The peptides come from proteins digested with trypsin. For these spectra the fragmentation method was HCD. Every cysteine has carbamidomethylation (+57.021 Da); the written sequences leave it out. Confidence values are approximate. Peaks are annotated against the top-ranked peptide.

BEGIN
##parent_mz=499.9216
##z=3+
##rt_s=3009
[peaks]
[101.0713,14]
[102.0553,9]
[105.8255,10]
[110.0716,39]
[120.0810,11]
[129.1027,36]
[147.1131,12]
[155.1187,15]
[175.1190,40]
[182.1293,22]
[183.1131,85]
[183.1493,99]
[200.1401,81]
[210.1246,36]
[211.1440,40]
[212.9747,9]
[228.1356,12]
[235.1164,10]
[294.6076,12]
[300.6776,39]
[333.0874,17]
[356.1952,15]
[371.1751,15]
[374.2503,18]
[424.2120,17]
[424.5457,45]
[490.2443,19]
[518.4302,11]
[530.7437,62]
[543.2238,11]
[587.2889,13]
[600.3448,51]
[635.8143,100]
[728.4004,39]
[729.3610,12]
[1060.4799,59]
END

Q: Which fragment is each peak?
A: 101.0713 -> a1+, 102.0553 -> imm E, 175.1190 -> y1+, 183.1493 -> int PI-CO, 200.1401 -> a2+, 210.1246 -> b2-H2O+, 211.1440 -> int PI, 228.1356 -> b2+, 300.6776 -> y5++, 333.0874 -> int CGD, 356.1952 -> y6-NH3++, 371.1751 -> int PIC, 374.2503 -> y3+, 424.2120 -> y11+++, 530.7437 -> y9++, 543.2238 -> int PICGD, 587.2889 -> y10++, 600.3448 -> y5+, 635.8143 -> y11++, 728.4004 -> y6+, 1060.4799 -> y9+

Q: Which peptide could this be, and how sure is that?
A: QVPICGDQPEAKR, very strong